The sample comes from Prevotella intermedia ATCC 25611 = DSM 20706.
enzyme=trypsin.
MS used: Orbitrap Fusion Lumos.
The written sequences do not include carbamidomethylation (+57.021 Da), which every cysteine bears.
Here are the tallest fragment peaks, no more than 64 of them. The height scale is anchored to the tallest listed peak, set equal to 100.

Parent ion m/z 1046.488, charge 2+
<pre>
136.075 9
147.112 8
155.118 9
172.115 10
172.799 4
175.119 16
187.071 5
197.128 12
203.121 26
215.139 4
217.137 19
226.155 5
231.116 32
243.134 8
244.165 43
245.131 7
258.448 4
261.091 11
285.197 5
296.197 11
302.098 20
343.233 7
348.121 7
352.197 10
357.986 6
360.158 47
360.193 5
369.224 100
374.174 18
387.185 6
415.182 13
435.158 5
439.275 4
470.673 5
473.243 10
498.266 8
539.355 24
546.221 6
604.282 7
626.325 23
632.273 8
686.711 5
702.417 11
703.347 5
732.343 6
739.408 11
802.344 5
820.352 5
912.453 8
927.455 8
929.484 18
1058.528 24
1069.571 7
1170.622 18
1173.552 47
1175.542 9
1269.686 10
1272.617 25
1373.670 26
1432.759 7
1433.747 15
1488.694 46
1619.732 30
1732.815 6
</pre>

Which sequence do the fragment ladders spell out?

Precursor at m/z 1046.488 and 2+, hence neutral mass 2090.961 Da.

y series (read from the C-terminus; start 19.018, water plus a proton):
y1 175.119: +156.101 = R
y3 369.224: +194.105 = tentatively P + P
y4 498.266: +129.042 = E
y5 626.325: +128.059 = Q
y6 739.408: +113.083 = L/I
y7 929.484: +190.076 = W(+3.99)
y8 1058.528: +129.044 = E
y9 1173.552: +115.024 = D
y10 1272.617: +99.065 = V
y11 1373.670: +101.053 = T
y12 1488.694: +115.024 = D
y13 1619.732: +131.038 = M
y14 1732.815: +113.083 = L/I
Beyond the last y ion, up to the whole peptide (MH+): 359.15 = residues left unassigned

From a start of one proton (1.007), the b ions read from the N-terminal end:
b2 231.116: +230.109 = a gap consistent with E + T, or M + V
b3 360.158: +129.042 = E
b4 473.243: +113.085 = L/I
b5 604.282: +131.039 = M
b7 820.352: +216.070 = a gap consistent with D + T, or E + S

These steps get as far as [gap 230.109]ELMDTVDEW(+3.99)LQE[gap 194.105]R, leaving the gaps open. Any L could be I.

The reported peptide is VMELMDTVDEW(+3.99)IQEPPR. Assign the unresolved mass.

VM accounts for the 230.109 gap (calc. 230.109).
PP accounts for the 194.105 gap (calc. 194.106).
Its calculated mass is 2090.965 Da, and the precursor gives 2090.961.

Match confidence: 90%
Fragment ions: 175.119 [y(1)+]; 203.121 [a(2)+]; 215.139 [internal EL-CO]; 217.137 [internal LM-CO]; 231.116 [b(2)+]; 243.134 [internal EL]; 245.131 [internal LM]; 261.091 [internal ME]; 348.121 [internal MDT]; 352.197 [y(3)-NH3+]; 360.158 [b(3)+]; 369.224 [y(3)+]; 374.174 [internal MEL]; 473.243 [b(4)+]; 498.266 [y(4)+]; 604.282 [b(5)+]; 626.325 [y(5)+]; 739.408 [y(6)+]; 802.344 [b(7)-H2O+]; 820.352 [b(7)+]; 912.453 [y(7)-NH3+]; 929.484 [y(7)+]; 1058.528 [y(8)+]; 1173.552 [y(9)+]; 1272.617 [y(10)+]; 1373.670 [y(11)+]; 1488.694 [y(12)+]; 1619.732 [y(13)+]; 1732.815 [y(14)+]